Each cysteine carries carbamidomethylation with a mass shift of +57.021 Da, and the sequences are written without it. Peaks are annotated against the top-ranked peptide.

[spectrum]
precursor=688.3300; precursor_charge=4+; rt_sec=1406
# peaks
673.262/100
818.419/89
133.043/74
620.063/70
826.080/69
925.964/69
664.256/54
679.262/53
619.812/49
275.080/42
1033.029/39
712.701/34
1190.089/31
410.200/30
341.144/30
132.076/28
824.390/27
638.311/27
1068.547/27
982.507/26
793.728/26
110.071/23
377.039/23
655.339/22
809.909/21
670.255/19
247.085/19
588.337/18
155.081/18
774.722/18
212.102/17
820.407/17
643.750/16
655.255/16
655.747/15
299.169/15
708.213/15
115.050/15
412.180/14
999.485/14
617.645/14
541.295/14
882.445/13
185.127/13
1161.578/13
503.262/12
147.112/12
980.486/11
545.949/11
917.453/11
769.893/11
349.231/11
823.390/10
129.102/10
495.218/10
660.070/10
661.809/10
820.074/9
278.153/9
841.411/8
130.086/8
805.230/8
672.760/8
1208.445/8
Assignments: 115.050 = b2, 129.102 = y1-H2O, 130.086 = y1-NH3, 133.043 = immonium C(cam), 147.112 = y1, 155.081 = int(PG), 212.102 = int(PGG), 247.085 = a3, 275.080 = b3, 278.153 = y2, 341.144 = int(PGGE), 410.200 = int(SQPP), 412.180 = int(GQEP), 503.262 = y4, 545.949 = y15+++, 617.645 = y17+++, 619.812 = y24++++, 620.063 = y24++++ isotope, 655.339 = y18+++, 712.701 = y20+++, 769.893 = y14++, 774.722 = y22+++, 793.728 = y23+++, 809.909 = y15-NH3++, 818.419 = y15++, 826.080 = y24+++, 882.445 = y16++, 917.453 = y17-NH3++, 925.964 = y17++, 982.507 = y18++, 1033.029 = y19++, 1068.547 = y20++, 1161.578 = y22++, 1190.089 = y23++
Call: GGCPGGEATLSQPPPRGGTRGQEPQMK
Confidence: almost certain
Close rivals: none
Mods: only the fixed ones; Calculated mass: 2749.3024 Da; Share of listed intensity explained: 61%; Cleavages seen: 14 of 26; Measured neutral mass: 2749.291 Da

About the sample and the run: Derived from Homo sapiens. Experimental condition: strain: HEK293; material: cells; extract: total proteome; method: SILAC labelling; fraction: 11. The protease here was trypsin. Fragmentation: HCD.